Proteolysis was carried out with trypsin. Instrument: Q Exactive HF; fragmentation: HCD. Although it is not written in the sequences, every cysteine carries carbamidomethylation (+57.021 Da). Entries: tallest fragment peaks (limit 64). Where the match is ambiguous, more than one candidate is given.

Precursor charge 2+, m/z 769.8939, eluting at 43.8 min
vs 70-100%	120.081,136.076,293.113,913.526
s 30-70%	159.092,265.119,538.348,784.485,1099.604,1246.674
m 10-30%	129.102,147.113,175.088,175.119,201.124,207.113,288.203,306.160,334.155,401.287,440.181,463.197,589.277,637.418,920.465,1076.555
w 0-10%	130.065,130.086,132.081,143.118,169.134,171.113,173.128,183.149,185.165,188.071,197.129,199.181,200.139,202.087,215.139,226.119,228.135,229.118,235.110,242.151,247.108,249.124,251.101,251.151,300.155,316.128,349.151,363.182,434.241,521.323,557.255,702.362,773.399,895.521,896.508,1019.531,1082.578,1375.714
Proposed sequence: YEFWEFVHIIR (confidence 99%)
Mods: none
Bond coverage: 10 of 10
Labelled peaks:
- imm. F, 120.081
- imm. Y, 136.076
- imm. W, 159.092
- y1, 175.119
- int HI, 251.151
- a2, 265.119
- y2, 288.203
- b2, 293.113
- int FW-CO, 306.160
- int WE, 316.128
- int FW, 334.155
- y3, 401.287
- b3, 440.181
- int EFW, 463.197
- y4-NH3, 521.323
- y4, 538.348
- y5, 637.418
- y6, 784.485
- y7-H2O, 895.521
- y7, 913.526
- y8-NH3, 1082.578
- y8, 1099.604
- y9, 1246.674
- y10, 1375.714